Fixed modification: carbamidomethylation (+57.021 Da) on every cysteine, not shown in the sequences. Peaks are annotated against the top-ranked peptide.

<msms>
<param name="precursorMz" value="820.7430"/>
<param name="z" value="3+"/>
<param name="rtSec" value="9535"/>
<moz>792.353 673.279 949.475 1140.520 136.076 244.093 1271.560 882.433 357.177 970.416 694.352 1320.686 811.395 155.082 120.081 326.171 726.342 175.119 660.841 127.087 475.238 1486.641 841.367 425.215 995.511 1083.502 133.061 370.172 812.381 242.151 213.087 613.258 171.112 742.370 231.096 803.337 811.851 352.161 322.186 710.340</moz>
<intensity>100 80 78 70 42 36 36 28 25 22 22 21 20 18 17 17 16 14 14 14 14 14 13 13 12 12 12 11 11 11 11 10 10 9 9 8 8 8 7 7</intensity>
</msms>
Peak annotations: y1 +R 175.119 | y6 694.352 | y9 +PGT 949.475 | y9^2+ 475.238 | b2 +DQ 244.093 | b3 +L 357.177 | Y immonium 136.076
Best candidate: DQLVTGLQWNENLPGTPSTAYR 0.90
Theoretical neutral mass: 2459.2081 Da; Mass error: -0.4 ppm; Explained intensity: 26%; Bond coverage: 5 of 21; Organism: Gallus gallus
Likely co-fragmented peptide: GVYPDLLATSGDYLR (2+, m/z 820.42): y7 811.395 | y8 882.433 | y9 995.511 | y12 1320.686

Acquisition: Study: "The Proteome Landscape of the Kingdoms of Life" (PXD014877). Conditions of this sample: organism: Gallus gallus; fraction: high-pH fraction 7. Peptides were generated by digestion with trypsin. Spectra were recorded on Q Exactive using HCD fragmentation.